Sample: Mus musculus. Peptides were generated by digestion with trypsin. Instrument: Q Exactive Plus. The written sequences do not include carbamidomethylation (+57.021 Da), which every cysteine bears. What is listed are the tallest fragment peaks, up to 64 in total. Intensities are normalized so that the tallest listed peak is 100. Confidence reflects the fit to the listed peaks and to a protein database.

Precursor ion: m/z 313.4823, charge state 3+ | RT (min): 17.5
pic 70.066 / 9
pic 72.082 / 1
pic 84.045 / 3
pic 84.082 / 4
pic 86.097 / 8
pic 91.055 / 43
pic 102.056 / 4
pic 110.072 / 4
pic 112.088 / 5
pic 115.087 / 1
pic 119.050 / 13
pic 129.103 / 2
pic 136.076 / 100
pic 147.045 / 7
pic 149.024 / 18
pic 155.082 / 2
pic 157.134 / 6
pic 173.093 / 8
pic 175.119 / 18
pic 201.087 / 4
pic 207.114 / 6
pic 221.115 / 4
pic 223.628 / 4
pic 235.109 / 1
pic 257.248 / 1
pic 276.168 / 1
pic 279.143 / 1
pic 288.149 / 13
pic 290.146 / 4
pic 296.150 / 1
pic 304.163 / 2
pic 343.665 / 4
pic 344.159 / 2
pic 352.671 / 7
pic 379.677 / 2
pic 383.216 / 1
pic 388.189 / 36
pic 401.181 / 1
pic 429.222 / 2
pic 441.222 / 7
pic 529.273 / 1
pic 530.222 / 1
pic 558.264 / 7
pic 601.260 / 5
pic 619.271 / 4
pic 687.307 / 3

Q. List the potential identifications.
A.
1) YAEERDR (98%)

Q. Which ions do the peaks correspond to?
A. 84.045 (E-H2O immonium), 102.056 (E immonium), 112.088 (R-NH3 immonium), 136.076 (Y immonium), 173.093 (int. AE-CO), 175.119 (y1), 201.087 (int. AE), 207.114 (a2), 223.628 (y3²⁺), 235.109 (b2), 279.143 (y4-H2O²⁺), 288.149 (y4²⁺), 290.146 (y2), 343.665 (y5-H2O²⁺), 344.159 (y5-NH3²⁺), 352.671 (y5²⁺), 379.677 (y6-NH3²⁺), 388.189 (y6²⁺), 401.181 (int. ERD), 429.222 (y3-NH3), 530.222 (int. EERD), 558.264 (y4-NH3), 687.307 (y5-NH3)